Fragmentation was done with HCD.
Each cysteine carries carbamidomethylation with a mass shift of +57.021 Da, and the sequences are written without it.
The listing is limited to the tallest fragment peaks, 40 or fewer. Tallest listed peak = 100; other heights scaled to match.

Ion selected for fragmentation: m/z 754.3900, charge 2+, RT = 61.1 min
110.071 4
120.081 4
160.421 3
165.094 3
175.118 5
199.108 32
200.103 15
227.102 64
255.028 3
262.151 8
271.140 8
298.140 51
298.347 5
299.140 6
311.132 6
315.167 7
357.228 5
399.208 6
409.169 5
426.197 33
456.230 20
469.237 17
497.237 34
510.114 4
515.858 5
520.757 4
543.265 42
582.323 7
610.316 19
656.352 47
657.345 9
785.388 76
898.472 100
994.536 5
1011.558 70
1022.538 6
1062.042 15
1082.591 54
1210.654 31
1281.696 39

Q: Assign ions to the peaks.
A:
110.071 → imm. H
175.118 → y1
199.108 → a2
200.103 → int. AQ
227.102 → b2
262.151 → y2
271.140 → int. AQA
298.140 → b3
399.208 → y3
409.169 → b4-NH3
426.197 → b4
456.230 → y4
469.237 → a5
497.237 → b5
543.265 → y5
582.323 → a6
610.316 → b6
656.352 → y6
785.388 → y7
898.472 → y8
994.536 → y9-NH3
1011.558 → y9
1082.591 → y10
1210.654 → y11
1281.696 → y12

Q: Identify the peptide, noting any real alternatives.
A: PEAQALLEISGHSR - good, 90%

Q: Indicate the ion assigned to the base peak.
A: m/z 898.472 = y8; the last 8 residues (LEISGHSR), charge 1+.

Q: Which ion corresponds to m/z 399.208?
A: The ion y3 gives the peak at m/z 399.208; it corresponds to the last 3 residues (HSR), charge 1+.

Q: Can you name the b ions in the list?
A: b2, b3, b4, b5 and b6.

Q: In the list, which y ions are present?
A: y1, y2, y3, y4, y5, y6, y7, y8, y9, y10, y11 and y12.